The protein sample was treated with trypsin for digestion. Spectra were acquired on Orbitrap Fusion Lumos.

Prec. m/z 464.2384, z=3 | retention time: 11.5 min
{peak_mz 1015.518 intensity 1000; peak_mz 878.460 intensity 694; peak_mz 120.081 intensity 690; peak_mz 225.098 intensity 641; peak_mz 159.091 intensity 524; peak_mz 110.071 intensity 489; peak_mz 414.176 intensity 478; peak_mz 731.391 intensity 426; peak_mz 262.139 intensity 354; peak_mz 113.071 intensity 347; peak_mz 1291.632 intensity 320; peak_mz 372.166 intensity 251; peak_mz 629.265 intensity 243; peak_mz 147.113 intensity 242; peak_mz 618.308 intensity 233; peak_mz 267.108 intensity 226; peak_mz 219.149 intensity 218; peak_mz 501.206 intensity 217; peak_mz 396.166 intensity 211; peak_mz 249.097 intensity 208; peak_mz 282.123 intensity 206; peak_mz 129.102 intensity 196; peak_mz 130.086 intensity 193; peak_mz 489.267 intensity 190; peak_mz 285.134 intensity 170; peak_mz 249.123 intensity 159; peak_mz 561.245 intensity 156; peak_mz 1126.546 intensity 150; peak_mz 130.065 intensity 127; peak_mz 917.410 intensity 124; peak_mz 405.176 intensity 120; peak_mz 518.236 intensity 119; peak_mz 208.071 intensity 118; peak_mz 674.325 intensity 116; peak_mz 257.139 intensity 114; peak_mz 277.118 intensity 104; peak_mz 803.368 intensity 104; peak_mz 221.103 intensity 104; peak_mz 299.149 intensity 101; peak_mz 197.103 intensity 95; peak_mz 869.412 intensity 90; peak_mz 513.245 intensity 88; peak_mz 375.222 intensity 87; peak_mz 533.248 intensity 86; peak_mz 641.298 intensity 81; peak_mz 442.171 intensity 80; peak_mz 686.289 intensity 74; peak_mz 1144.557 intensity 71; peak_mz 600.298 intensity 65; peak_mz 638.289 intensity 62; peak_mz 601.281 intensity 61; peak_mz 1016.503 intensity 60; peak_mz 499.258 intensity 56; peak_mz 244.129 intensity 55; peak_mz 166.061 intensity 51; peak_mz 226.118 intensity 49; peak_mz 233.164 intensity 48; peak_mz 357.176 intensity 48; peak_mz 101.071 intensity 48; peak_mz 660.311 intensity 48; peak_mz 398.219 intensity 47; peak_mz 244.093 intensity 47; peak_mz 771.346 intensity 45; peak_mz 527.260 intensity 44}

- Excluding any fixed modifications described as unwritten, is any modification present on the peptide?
  No reportable modification.

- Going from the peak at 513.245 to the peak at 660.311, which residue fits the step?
  Observed difference: 147.066. Matching residue: phenylalanine (F). Residue mass: 147.068.

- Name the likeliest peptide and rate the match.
  VFEHFLENLDK
Certainty: 99%

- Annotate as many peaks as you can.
  1015.518 y8 | 878.460 y7 | 120.081 imm(F) | 110.071 imm(H) | 414.176 internal-FEH | 731.391 y6 | 262.139 y2 | 1291.632 y10 | 147.113 y1 | 618.308 y5 | 267.108 internal-EH | 219.149 a2 | 396.166 internal-FEH-H2O | 249.097 internal-EH-H2O | 129.102 y1-H2O | 130.086 y1-NH3 | 489.267 y4 | 285.134 internal-HF | 249.123 internal-FE-CO | 561.245 internal-FEHF | 1126.546 y9-H2O | 257.139 internal-HF-CO | 277.118 internal-FE | 513.245 b4 | 375.222 y3 | 1144.557 y9 | 600.298 y5-H2O | 601.281 y5-NH3 | 499.258 y8-H2O 2+ | 244.129 y2-H2O | 357.176 internal-LEN | 660.311 b5 | 398.219 internal-HFL | 244.093 internal-EN | 527.260 internal-EHFL